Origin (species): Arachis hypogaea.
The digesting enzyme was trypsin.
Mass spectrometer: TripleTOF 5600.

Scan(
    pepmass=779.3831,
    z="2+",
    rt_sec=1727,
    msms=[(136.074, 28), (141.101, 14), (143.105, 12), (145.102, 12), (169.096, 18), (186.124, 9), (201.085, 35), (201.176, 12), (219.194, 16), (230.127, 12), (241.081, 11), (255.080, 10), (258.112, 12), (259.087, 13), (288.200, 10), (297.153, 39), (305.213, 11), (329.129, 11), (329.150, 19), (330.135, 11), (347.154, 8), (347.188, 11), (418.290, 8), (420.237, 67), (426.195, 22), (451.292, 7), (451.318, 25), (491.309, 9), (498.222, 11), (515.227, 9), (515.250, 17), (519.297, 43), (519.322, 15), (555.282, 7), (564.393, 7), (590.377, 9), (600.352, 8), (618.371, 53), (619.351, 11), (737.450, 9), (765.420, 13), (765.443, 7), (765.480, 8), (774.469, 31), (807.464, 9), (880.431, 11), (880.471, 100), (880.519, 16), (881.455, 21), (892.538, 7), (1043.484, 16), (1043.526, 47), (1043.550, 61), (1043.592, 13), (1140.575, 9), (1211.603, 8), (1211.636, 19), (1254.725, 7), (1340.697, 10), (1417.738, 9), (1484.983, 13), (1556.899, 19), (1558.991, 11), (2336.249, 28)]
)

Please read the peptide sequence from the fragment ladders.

From precursor m/z 779.3831 and charge 2+, the neutral mass comes to 1556.752 Da.

b ladder (N-terminus first), start = proton (1.007):
b1 420.237: +419.230 = D with the terminal +304.21
b2 519.297: +99.060 = V
b3 618.371: +99.074 = V
b4 765.443: +147.072 = F
b5 880.471: +115.028 = D
b6 1043.526: +163.055 = Y
b7 1140.575: +97.049 = P
Between the last b ion and the whole peptide (MH+ - H2O): 399.17 = a gap (residues unknown)

Result: (itraq8)-DVVFDYP[gap 399.17], incomplete where a mass is shown.

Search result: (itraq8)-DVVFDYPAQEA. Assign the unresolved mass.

399.17 = AQEA (calculated 399.175)
Total: 1556.767 Da calculated, 1556.752 Da from the precursor.

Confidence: 0.99
Assigned peaks: b5 = 880.471; b1 = 420.237; b3 = 618.371; b6 = 1043.526; b2 = 519.297; internal PAQ = 297.153; y2-H2O = 201.085; Imm-Y = 136.074; internal PAQE = 426.195; y3-H2O = 329.150; b8 = 1211.636; y5 = 515.250; y5-NH3 = 498.222; y3-NH3 = 330.135; intact tag = 305.213; a4 = 737.450; a3 = 590.377; a2 = 491.309; b7 = 1140.575; y3 = 347.154; b3-H2O = 600.352; b4 = 765.443